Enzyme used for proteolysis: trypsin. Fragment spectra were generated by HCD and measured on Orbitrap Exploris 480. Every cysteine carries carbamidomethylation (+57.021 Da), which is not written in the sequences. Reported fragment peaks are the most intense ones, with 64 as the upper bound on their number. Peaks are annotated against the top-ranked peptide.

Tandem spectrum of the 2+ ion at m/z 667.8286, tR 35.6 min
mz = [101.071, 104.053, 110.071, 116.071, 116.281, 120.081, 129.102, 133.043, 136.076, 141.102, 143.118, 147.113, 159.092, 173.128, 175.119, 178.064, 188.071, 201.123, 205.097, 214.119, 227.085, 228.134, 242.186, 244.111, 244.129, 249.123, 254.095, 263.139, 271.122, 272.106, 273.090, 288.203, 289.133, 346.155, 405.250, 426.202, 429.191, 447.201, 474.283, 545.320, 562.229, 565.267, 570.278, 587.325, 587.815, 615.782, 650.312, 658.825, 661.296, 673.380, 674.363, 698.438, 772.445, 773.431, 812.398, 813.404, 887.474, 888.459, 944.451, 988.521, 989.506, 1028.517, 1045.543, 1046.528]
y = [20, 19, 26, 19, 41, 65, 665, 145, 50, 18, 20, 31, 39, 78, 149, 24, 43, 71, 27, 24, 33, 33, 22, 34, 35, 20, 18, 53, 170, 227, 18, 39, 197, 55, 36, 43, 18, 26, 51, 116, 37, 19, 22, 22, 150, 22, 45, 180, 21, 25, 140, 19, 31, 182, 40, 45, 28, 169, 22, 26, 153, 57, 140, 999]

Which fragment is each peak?
175.119 y1+ | 288.203 y2+ | 474.283 y3+ | 545.320 y4+ | 674.363 y5+ | 773.431 y6+ | 888.459 y7+ | 989.506 y8+ | 1046.528 y9+ | 587.815 y10++ | 289.133 b2+ | 346.155 b3+ | 447.201 b4+ | 562.229 b5+ | 661.296 b6+ | 1028.517 y9-H2O+ | 271.122 b2-H2O+ | 272.106 b2-NH3+ | 429.191 b4-H2O+ | 133.043 a1+ | 658.825 parent-H2O++ | 159.092 imm W

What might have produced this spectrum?
CKGTDVQ[+0.9840]AWIR [very high]

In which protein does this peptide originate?
Lysozyme C (LYZ, P00698, Gallus gallus), residues 133 to 143.

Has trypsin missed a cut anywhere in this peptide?
After K2; 1 in total.

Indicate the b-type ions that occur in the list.
b2, b3, b4, b5 and b6.

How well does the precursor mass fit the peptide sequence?
The m/z should be 667.8297 in theory, so the error is -1.7 ppm.